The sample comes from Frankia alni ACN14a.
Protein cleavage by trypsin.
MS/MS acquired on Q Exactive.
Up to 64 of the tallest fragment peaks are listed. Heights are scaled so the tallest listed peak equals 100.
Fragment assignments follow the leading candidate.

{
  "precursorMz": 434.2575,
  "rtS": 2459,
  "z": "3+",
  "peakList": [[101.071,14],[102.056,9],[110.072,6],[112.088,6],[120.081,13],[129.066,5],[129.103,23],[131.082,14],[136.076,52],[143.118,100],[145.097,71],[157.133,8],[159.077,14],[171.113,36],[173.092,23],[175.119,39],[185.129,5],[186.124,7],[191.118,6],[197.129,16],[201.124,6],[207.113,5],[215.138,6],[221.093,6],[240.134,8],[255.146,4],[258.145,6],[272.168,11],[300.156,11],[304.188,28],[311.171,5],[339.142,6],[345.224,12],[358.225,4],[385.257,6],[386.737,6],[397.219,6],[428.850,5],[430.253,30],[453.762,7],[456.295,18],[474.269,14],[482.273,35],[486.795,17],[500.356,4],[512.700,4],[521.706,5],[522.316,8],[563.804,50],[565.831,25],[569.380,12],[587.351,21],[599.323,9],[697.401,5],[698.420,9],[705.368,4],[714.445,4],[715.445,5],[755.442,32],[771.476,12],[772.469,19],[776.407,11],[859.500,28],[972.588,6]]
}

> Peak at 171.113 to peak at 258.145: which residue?
Observed 87.032, residue mass 87.032, matched to serine (S).

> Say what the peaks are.
immonium E: 102.056
immonium R-NH3: 112.088
int(SA-CO): 131.082
a2: 143.118
int(AL-CO): 157.133
int(SA): 159.077
b2: 171.113
y1: 175.119
int(AL): 185.129
int(GK): 186.124
int(LS): 201.124
b3-H2O: 240.134
b3: 258.145
int(LEG): 300.156
b4-H2O: 311.171
y3: 345.224
y6²⁺: 358.225
y7²⁺: 386.737
y8²⁺: 430.253
y4: 474.269
y9²⁺: 486.795
y10²⁺: 522.316
y11²⁺: 565.831
y5: 587.351
y6-NH3: 698.420
y6: 715.445
y7-NH3: 755.442
y7: 772.469
y8: 859.500
y9: 972.588

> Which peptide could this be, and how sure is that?
GLSALSGKLEGLR - high

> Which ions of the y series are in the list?
y1, y3, y4, y5, y6, y7, y8, y9, y10 and y11.

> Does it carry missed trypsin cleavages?
Missed cleavages: 1; C-terminal to K8.